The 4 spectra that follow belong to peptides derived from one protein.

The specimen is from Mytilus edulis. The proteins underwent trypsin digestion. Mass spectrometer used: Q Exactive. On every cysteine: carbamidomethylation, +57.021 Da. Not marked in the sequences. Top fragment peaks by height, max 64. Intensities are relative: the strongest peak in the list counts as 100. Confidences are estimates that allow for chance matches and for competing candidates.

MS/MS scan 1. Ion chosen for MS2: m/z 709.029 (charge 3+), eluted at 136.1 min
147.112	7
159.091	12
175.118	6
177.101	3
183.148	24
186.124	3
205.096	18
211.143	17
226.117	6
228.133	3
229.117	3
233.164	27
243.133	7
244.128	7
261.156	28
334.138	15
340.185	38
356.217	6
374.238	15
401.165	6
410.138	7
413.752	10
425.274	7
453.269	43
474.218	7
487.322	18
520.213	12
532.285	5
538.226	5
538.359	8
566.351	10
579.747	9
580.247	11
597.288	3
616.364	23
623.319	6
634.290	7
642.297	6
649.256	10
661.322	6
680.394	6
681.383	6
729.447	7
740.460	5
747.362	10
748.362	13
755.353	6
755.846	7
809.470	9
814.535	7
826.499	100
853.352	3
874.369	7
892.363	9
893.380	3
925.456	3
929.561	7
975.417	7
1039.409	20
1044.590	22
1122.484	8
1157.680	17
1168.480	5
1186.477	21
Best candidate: FGEWEKDM[Oxidation]FIPIELLNK
Conf.: 99%
Could also be: none
Labelled peaks: {"y1": 147.11, "immonium W": 159.09, "a2": 177.10, "internal-IP-CO": 183.15, "b2": 205.10, "internal-IP": 211.14, "internal-LN": 228.13, "internal-IE": 243.13, "y2-NH3": 244.13, "y2": 261.16, "b3": 334.14, "internal-PIE": 340.19, "y6-H2O++": 356.22, "y3": 374.24, "internal-DM[Oxidation]F": 410.14, "y7++": 413.75, "internal-IPIE": 453.27, "y4": 487.32, "b4": 520.21, "internal-PIELL": 566.35, "y5": 616.36, "b5": 649.26, "internal-PIELLN": 680.39, "y6": 729.45, "b12++": 755.35, "y7-NH3": 809.47, "y7": 826.50, "b7-H2O": 874.37, "b8-CH4SO": 975.42, "b8": 1039.41, "b9-CH4SO": 1122.48, "b9-H2O": 1168.48, "b9": 1186.48}

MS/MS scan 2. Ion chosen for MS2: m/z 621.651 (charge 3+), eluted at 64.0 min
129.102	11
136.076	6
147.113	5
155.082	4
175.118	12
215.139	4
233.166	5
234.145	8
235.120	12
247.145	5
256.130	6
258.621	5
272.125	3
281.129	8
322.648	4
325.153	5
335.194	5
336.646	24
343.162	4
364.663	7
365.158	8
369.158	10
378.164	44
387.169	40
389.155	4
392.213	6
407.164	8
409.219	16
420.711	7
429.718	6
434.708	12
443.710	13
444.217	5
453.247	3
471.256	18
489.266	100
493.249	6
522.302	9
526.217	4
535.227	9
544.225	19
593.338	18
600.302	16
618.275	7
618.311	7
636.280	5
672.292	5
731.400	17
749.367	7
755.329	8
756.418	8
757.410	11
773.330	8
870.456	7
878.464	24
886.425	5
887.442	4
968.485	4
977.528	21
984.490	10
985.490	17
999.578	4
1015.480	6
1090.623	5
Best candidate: HPGDHQTIVFLEPGTSK
Conf.: 99%
Could also be: none
Labelled peaks: {"y1-H2O": 129.10, "y1": 147.11, "internal-PG": 155.08, "internal-TI": 215.14, "y2": 234.15, "b2": 235.12, "internal-VF": 247.15, "internal-PGT": 256.13, "y3": 335.19, "b6++": 336.65, "internal-PGTS": 343.16, "b7-H2O++": 378.16, "b7++": 387.17, "b4-H2O": 389.16, "y4": 392.21, "b4": 407.16, "b8-H2O++": 434.71, "b8++": 443.71, "y5-H2O": 471.26, "y5": 489.27, "b9++": 493.25, "b5-H2O": 526.22, "internal-PGDHQ": 535.23, "b5": 544.23, "y6-H2O": 600.30, "y6": 618.31, "b6": 672.29, "y7": 731.40, "b7-H2O": 755.33, "b7": 773.33, "y8": 878.46, "b8": 886.43, "y9": 977.53, "b9": 985.49, "y10": 1090.62}

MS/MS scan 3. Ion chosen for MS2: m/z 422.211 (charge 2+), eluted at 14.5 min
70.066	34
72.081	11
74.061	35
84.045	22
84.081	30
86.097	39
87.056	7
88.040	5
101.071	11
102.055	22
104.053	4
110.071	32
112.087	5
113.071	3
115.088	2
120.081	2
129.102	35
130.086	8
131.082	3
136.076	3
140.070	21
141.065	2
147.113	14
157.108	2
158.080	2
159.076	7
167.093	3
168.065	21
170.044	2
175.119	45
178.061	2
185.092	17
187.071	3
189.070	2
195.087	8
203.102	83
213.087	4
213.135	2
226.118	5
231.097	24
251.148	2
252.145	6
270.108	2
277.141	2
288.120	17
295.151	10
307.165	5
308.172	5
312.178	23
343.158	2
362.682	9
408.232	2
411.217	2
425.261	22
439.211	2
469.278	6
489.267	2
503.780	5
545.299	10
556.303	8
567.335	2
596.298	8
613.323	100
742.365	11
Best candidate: TEGMIHR
Conf.: 99%
Could also be: none
Labelled peaks: {"a1": 74.06, "immonium E-H2O": 84.05, "immonium L/I": 86.10, "immonium E": 102.06, "immonium M": 104.05, "immonium H": 110.07, "immonium R-NH3": 112.09, "y1-H2O": 157.11, "internal-EG-CO": 159.08, "y1": 175.12, "internal-EG": 187.07, "internal-GM": 189.07, "a2": 203.10, "b2-H2O": 213.09, "b2": 231.10, "internal-IH": 251.15, "b3-H2O": 270.11, "b3": 288.12, "y2-NH3": 295.15, "y5++": 307.17, "y2": 312.18, "y6-H2O++": 362.68, "y3-NH3": 408.23, "y3": 425.26, "internal-GMIH": 439.21, "y4": 556.30, "y5-NH3": 596.30, "y5": 613.32, "y6": 742.37}

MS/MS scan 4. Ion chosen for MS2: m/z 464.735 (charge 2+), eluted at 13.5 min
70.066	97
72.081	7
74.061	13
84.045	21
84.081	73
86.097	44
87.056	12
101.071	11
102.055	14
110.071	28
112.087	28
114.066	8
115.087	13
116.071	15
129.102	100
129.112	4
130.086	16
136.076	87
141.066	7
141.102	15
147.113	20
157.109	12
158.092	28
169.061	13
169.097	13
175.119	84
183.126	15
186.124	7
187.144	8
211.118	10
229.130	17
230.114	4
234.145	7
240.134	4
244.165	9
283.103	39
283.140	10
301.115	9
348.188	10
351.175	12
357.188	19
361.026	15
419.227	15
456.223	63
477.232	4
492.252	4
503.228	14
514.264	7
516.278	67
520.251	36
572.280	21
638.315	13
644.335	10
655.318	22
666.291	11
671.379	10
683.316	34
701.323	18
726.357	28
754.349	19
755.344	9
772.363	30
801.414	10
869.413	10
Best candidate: RAEYYAR
Conf.: 99%
Could also be: none
Labelled peaks: {"immonium E-H2O": 84.05, "immonium E": 102.06, "immonium R-NH3": 112.09, "a1": 129.11, "immonium Y": 136.08, "y1-H2O": 157.11, "y1-NH3": 158.09, "y1": 175.12, "b2-NH3": 211.12, "y2-NH3": 229.13, "b3": 357.19, "p-NH3++": 456.22, "b4-NH3": 503.23, "b4": 520.25, "y4": 572.28, "a5": 655.32, "b5-NH3": 666.29, "b5": 683.32, "y5": 701.32, "a6": 726.36, "b6": 754.35, "y6-NH3": 755.34, "y6": 772.36}

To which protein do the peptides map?
CD109 (MEDL_2887, A0A8S3PUP2).